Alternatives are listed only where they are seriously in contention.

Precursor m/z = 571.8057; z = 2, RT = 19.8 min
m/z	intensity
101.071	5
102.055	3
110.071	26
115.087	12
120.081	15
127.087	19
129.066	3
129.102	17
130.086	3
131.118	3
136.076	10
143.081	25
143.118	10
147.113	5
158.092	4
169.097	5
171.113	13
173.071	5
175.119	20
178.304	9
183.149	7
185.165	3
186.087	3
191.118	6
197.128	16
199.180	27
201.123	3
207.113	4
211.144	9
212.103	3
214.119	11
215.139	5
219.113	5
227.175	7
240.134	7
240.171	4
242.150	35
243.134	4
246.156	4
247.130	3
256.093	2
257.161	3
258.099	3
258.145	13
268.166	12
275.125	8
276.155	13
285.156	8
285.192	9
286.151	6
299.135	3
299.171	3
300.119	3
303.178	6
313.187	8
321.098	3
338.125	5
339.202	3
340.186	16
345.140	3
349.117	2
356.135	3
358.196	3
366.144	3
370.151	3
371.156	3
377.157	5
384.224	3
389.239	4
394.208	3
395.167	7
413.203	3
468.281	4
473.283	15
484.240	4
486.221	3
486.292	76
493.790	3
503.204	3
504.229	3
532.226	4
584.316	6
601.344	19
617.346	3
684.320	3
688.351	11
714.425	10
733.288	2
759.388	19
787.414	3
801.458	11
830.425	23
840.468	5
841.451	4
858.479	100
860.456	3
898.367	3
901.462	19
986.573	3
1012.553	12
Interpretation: AAVAAASDPLEK, 0.99
Formula: C49H83N13O18
Calculated monoisotopic mass: 1141.5979 Da
Error: -0.9 ppm
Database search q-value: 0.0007
Protein's organism: Scylla paramamosain
Observed mass: 1141.597 Da
Order not fixed by the main ion series: S7-D8
What each peak is: y4 486.292; b3 242.150; b2 143.081; y8 830.425; y9 901.462; y7 759.388; y1-H2O 129.102; internal PLE 340.186; y2 276.155; y2-H2O 258.145; a2 115.087; y6 688.351; internal AAA 214.119; a4 285.192; b4 313.187; y1 147.113; y3 389.239; y4-H2O 468.281; internal SDPL 413.203; imm(E) 102.055; internal AASD 345.140; internal ASDP 371.156; internal SDP 300.119; b5 384.224; y1-NH3 130.086

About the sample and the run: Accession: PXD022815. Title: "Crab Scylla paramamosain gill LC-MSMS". Sample source (organism): Scylla paramamosain. Gill proteins extracted with 8 M urea and sonication, cleaned up, separated by SDS-PAGE in five fractions, in-gel trypsin digestion, fractions pooled; C18 nanoLC with 194 min gradient on Orbitrap Fusion Lumos, DDA HCD; MaxQuant LFQ. The digesting enzyme was trypsin. Fragmentation was carried out by HCD, with Orbitrap Fusion Lumos as the instrument.